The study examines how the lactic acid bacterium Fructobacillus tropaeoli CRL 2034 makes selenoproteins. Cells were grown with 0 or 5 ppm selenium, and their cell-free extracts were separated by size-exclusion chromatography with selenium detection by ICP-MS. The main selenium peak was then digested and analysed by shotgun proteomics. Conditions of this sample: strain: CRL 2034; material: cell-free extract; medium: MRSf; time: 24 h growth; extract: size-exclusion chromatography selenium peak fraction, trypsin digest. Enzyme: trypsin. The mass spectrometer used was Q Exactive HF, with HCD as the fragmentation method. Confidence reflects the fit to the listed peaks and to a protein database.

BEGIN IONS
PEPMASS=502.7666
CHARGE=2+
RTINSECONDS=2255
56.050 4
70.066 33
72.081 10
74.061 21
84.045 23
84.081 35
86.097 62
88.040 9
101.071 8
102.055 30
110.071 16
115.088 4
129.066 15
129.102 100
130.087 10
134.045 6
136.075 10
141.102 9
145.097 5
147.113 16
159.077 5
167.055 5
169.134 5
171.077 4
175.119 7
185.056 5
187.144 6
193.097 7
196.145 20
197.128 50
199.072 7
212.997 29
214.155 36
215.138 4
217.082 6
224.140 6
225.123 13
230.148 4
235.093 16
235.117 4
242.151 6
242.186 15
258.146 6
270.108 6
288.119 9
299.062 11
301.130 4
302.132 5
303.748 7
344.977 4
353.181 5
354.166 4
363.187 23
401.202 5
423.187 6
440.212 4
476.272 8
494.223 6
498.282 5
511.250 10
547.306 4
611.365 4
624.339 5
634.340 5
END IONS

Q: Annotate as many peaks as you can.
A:
134.05  y1
235.09  y2
363.19  y3
476.27  y4
547.31  y5
634.34  y6
242.15  b2
217.08  y2-H2O
224.14  b2-H2O
225.12  b2-NH3
353.18  b3-H2O
354.17  b3-NH3
440.21  b4-H2O
511.25  b5-H2O
624.34  b6-H2O
101.07  a1
214.16  a2
270.11  int ESA-H2O
288.12  int ESA
401.20  int IESA
74.06  imm(T)
84.05  imm(E-H2O)
84.08  imm(K-NH3)
86.10  imm(L/I)
88.04  imm(D)
102.06  imm(E)

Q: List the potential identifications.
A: QIESALKTD
Est. probability: 99%

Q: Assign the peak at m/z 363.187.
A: The m/z 363.187 peak is y3, meaning the last 3 residues (KTD), charge 1+.

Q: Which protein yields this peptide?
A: Threonine synthase (FTRO_0021030, A0A3F3GZS2), residues 479 to 487 (other genes whose proteins hold it: 1).

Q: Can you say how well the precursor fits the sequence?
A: Using the theoretical m/z of 502.7666, one obtains an error of +0.1 ppm.

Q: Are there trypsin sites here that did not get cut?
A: Yes: after K7 (1 in all).